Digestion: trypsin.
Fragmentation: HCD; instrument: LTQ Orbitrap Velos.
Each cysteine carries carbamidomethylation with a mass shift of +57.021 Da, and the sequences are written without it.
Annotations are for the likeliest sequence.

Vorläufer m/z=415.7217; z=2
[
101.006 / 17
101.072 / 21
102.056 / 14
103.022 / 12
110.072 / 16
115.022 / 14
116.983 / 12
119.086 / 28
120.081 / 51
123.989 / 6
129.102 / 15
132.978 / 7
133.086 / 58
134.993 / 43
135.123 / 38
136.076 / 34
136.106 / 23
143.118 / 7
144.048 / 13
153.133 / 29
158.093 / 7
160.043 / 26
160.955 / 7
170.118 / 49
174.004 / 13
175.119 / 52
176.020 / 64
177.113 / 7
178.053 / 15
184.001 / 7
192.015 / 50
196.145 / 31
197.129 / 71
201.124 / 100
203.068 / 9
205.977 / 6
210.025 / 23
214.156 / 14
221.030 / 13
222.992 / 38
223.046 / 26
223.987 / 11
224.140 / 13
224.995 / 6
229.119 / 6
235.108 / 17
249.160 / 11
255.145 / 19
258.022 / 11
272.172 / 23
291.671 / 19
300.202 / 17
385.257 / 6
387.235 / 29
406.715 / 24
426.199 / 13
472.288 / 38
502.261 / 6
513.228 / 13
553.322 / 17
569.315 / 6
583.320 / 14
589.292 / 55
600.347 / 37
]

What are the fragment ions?
153.133	y1 +K(+6.02)
300.202	y2 +F
387.235	y3 +S
502.261	y4 +D
589.292	y5 +S
135.123	y1-H2O
136.106	y1-NH3
224.140	b2-H2O
426.199	b4-H2O
513.228	b5-H2O
101.072	a1
214.156	a2
406.715	precursor-H2O++
120.081	Imm-F

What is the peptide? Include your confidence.
QLSDSFK(+6.02)
Match confidence: 99%
Could also be: none

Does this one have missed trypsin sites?
No site was missed.

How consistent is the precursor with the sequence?
+1.4 ppm, based on a calculated m/z of 415.7211.

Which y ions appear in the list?
y1, y2, y3, y4 and y5.

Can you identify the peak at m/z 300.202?
The peak at m/z 300.202 is assigned to y2, which represents the last 2 residues (FK), charge 1+.